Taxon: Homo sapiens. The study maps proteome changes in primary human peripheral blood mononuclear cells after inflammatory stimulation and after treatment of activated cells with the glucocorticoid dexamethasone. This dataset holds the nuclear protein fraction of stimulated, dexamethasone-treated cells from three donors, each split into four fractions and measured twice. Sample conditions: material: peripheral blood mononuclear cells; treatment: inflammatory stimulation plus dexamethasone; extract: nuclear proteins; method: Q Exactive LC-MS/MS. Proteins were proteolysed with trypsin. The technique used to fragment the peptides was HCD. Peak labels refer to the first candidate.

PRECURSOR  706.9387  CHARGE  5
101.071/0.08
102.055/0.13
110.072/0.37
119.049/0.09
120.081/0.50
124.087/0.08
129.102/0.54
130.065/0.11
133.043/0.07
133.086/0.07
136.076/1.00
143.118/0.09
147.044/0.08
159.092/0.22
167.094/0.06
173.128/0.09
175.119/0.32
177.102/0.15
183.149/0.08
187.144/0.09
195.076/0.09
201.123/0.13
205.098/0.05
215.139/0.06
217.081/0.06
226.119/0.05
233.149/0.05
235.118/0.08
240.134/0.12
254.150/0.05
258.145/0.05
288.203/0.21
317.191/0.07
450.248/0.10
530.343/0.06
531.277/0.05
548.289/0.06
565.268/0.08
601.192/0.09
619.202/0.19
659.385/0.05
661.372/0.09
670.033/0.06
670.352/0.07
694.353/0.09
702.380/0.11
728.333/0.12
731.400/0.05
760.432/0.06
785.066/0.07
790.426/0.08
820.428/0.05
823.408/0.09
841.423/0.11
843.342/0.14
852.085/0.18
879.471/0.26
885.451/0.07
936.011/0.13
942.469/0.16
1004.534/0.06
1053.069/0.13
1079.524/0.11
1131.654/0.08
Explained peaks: 175.119: y1; 288.203: y2; 530.343: y4; 659.385: y5; 790.426: y6; 879.471: y15++; 936.011: y16++; 1004.534: y17++; 670.033: y17+++; 1053.069: y18++; 702.380: y18+++; 731.400: y19+++; 852.085: y22+++; 101.071: a1; 102.055: imm(E); 110.072: imm(H); 133.043: imm(C(cam))
What it could be:
1. QM(+15.99)EKDETVSDC(+57.02)SPHIANIGRLVEDMENKIR: 90%
Modifications: oxidation on M2 and carbamidomethylation on C11 | Molecular formula: C144H240N44O53S3 | Matched intensity: 28% | Cleavages seen: 11 of 29 | Order not shown by the fragments: Q1-V8, S9-C11, A16-D24, N27-K28